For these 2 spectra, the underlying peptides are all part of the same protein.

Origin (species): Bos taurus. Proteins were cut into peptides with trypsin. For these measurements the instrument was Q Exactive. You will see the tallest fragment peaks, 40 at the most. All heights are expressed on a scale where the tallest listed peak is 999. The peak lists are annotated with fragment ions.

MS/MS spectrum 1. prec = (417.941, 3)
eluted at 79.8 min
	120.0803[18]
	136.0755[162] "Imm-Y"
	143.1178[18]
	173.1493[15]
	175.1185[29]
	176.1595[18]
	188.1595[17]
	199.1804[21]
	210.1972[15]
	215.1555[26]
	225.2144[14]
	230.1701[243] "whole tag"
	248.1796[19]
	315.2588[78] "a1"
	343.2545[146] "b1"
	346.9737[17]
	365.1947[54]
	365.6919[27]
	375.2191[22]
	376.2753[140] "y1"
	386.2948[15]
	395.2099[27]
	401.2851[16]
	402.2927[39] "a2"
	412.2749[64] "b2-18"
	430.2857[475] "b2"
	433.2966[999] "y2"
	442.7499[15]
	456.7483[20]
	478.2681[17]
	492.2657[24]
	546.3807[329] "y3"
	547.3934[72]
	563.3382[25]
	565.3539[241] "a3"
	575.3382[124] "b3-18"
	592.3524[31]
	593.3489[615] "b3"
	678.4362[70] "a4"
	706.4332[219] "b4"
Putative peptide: (tmt)-ISYIIGK(tmt)
Match confidence: confident
Could also be: none

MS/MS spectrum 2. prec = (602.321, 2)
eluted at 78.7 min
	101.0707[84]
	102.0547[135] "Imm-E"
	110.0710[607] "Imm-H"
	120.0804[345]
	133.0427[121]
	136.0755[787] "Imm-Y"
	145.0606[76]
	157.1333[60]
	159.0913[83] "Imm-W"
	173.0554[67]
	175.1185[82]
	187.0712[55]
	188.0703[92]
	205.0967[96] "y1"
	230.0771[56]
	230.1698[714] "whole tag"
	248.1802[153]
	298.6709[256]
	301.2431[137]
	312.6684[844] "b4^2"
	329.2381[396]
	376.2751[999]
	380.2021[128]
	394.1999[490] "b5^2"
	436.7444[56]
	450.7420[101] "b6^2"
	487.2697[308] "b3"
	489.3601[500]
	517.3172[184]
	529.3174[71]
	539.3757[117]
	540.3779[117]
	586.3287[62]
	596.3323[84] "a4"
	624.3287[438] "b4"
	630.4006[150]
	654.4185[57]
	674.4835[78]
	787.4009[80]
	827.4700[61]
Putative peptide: (tmt)-EGAHYLVW
Match confidence: fairly confident
Could also be: none

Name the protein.
Complement C3 (C3, Q2UVX4).